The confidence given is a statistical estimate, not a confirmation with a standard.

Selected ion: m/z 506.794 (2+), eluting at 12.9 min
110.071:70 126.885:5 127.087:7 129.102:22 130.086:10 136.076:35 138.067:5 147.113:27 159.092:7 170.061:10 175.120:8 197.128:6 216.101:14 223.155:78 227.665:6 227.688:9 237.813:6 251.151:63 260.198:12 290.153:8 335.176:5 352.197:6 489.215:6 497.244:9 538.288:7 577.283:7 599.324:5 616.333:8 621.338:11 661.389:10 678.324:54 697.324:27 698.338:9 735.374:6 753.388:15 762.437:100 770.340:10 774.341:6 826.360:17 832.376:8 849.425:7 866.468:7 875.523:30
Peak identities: y1+ at 147.11; y2+ at 260.20; y6+ at 661.39; y7+ at 762.44; y8+ at 875.52; b2+ at 251.15; b3+ at 352.20; b7+ at 753.39; b8+ at 866.47; y1-H2O+ at 129.10; y1-NH3+ at 130.09; b6-H2O+ at 621.34; b7-H2O+ at 735.37; a2+ at 223.16; imm H at 110.07
Candidates, best first: {"HITSVTNLK": "99%"}
Modifications: none
Elemental formula: C44H77N13O14
Explained intensity: 60%
Bond coverage: 5 of 8
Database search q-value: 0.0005
Taxon: Homo sapiens
Observed mass: 1011.573 Da

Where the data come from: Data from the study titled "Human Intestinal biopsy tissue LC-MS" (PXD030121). Material from Homo sapiens was analysed. Sample conditions: material: colon biopsy tissue; clinical group: severe ulcerative colitis; treatment: none (no infliximab history). Cleavage enzyme: trypsin. How were the spectra acquired? On Orbitrap Exploris 480, using HCD.